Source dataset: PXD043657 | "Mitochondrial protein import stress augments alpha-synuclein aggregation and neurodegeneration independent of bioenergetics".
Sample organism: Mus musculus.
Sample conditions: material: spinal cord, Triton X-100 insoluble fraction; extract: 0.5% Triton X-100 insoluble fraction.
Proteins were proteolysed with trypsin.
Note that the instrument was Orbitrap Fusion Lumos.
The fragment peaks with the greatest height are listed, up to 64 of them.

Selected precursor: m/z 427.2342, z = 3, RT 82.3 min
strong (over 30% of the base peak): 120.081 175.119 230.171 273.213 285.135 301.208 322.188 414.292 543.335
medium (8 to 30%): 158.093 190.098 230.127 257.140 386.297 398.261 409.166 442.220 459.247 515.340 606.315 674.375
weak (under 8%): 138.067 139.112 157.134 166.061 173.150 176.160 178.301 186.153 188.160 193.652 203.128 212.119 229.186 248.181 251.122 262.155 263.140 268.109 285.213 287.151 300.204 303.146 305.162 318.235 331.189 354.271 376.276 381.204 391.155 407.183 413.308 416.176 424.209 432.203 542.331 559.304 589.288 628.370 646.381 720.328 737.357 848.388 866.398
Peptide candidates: {"(+229.16)-AIEMFHFR": "99%"}
Formula: C57[13C]4H91N14[15N]O13S
Explained intensity: 84%
Cleavages seen: 7 of 7
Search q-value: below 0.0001
Protein: Acyl-coenzyme A thioesterase 11 (Acot11, Q8VHQ9)
Location: 267-274
Stretches of unproven order: none
Labelled peaks:
| m/z | ion |
|---|---|
| 301.208 | b1 |
| 120.081 | F immonium |
| 543.335 | b3 |
| 414.292 | b2 |
| 230.171 | tag ion |
| 175.119 | y1 |
| 322.188 | y2 |
| 285.135 | int. FH |
| 273.213 | a1 |
| 459.247 | y3 |
| 515.340 | a3 |
| 386.297 | a2 |
| 257.140 | int. FH-CO |
| 230.127 | y3²⁺ |
| 606.315 | y4 |
| 442.220 | y3-NH3 |
| 674.375 | b4 |
| 158.093 | y1-NH3 |
| 305.162 | y2-NH3 |
| 737.357 | y5 |
| 432.203 | int. FHF |
| 866.398 | y6 |
| 416.176 | int. MFH |
| 646.381 | a4 |
| 589.288 | y4-NH3 |
| 848.388 | y6-H2O |
| 720.328 | y5-NH3 |